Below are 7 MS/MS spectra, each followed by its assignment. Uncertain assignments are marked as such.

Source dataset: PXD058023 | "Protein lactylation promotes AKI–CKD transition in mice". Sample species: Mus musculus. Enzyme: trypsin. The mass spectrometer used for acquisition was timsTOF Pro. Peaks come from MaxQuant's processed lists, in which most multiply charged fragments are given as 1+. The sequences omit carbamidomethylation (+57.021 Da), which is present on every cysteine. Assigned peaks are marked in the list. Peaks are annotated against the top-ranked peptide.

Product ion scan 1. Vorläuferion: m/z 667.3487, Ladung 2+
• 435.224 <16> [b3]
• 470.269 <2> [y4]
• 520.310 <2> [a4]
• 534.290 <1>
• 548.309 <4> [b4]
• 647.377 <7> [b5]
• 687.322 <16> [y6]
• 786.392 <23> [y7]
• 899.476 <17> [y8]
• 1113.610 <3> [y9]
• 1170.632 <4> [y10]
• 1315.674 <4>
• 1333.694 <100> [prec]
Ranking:
- YGK[hydroxyisobutyryl]IVGCSVHK | probable, 90%
Molecular formula: C59H96N16O17S
Theoretical neutral mass: 1332.6860 Da
Matched intensity: 98%
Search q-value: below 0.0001

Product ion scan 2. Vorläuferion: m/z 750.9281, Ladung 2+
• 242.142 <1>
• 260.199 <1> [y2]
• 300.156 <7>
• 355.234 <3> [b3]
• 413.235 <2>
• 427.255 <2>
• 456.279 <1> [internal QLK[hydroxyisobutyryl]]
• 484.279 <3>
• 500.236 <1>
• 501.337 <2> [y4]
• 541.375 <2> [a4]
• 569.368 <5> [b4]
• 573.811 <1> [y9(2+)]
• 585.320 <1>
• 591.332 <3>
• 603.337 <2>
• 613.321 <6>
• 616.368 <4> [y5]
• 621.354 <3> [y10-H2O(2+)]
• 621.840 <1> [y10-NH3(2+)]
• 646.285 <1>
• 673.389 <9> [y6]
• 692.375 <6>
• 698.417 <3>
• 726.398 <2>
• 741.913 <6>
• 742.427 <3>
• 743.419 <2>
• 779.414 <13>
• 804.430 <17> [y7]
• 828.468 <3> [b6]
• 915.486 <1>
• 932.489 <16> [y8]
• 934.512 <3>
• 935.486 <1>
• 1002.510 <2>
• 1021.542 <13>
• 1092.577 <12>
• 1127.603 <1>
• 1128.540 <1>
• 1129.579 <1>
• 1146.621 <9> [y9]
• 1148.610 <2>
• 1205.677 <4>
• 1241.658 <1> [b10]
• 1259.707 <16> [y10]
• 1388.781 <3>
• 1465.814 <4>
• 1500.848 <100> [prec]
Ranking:
- LQLK[hydroxyisobutyryl]QMGDQLIK | probable, 90%
Molecular formula: C66H117N17O20S
Theoretical neutral mass: 1499.8381 Da
Matched intensity: 63%
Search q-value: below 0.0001

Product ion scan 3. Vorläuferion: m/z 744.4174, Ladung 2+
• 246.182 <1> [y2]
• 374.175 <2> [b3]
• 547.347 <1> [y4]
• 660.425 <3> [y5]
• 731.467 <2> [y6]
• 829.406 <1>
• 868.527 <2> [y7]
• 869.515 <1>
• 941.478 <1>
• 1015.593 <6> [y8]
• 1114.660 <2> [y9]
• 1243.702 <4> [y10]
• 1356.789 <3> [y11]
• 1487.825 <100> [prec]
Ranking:
- MLEVFHAIK[hydroxyisobutyryl]SVK | probable, 85%
Molecular formula: C69H114N16O18S
Theoretical neutral mass: 1486.8218 Da
Matched intensity: 97%
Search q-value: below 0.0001

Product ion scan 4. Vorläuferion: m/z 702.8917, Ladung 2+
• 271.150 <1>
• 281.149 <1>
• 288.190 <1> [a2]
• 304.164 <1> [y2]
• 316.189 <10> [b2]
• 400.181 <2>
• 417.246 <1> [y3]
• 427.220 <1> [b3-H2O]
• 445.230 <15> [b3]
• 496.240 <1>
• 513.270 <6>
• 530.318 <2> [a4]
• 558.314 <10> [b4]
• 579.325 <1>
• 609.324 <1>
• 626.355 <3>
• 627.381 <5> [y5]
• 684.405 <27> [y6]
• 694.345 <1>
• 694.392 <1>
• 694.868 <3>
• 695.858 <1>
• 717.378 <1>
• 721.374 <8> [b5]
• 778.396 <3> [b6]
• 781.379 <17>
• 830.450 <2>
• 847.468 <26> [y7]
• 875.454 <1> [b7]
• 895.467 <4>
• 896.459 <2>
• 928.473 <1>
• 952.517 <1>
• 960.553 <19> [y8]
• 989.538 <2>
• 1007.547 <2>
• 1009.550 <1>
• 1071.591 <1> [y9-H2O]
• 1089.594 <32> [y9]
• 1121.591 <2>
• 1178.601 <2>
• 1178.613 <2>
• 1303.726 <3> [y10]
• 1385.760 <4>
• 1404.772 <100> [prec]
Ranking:
- TK[hydroxyisobutyryl]EIYGPILER | probable, 90%
Molecular formula: C64H105N15O20
Theoretical neutral mass: 1403.7660 Da
Matched intensity: 80%
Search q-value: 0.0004

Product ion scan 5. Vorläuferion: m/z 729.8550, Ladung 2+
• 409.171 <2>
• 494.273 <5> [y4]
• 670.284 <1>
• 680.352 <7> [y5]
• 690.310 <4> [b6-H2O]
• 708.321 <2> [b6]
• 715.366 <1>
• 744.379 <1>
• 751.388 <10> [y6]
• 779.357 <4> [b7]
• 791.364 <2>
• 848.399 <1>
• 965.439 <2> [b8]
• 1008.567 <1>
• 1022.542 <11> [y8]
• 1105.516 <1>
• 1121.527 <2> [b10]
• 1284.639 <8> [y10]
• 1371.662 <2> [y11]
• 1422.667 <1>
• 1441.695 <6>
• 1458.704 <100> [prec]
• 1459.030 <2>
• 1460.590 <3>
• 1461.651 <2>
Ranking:
- SSDFGK[hydroxyisobutyryl]AWGVYR | probable, 90%
Molecular formula: C67H95N17O20
Theoretical neutral mass: 1457.6939 Da
Matched intensity: 86%
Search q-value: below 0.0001

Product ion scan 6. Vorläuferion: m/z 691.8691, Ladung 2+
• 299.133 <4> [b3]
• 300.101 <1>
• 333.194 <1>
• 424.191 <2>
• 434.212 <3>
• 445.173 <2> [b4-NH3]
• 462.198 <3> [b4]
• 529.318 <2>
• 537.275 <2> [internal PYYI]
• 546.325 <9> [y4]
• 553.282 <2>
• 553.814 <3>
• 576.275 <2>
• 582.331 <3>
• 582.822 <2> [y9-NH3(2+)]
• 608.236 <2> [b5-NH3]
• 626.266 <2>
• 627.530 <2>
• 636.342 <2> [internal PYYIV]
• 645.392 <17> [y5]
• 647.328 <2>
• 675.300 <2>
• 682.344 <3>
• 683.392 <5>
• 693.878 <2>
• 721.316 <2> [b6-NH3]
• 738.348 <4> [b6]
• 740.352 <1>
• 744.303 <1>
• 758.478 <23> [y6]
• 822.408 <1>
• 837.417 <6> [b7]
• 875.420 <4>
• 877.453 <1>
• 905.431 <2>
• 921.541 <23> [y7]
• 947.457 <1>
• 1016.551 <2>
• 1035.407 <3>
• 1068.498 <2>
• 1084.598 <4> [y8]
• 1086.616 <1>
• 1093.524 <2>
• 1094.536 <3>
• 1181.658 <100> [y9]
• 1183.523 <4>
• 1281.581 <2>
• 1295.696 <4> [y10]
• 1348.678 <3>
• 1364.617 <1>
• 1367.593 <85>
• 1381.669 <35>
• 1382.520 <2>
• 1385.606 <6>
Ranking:
- SNPYYIVK[hydroxyisobutyryl]QGK | likely, 75%
- SNPYYIVKQGK[hydroxyisobutyryl] | unlikely, 15%

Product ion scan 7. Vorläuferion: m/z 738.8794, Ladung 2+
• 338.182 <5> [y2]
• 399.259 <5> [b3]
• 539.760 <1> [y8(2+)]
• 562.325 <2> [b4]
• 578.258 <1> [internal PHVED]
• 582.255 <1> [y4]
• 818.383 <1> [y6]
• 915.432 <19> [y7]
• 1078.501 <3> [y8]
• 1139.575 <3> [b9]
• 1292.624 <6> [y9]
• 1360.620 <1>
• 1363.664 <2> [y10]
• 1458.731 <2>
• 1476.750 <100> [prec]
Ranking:
- IAK[hydroxyisobutyryl]YPHVEDYR | probable, 90%
Molecular formula: C68H101N17O20
Theoretical neutral mass: 1475.7409 Da
Matched intensity: 98%
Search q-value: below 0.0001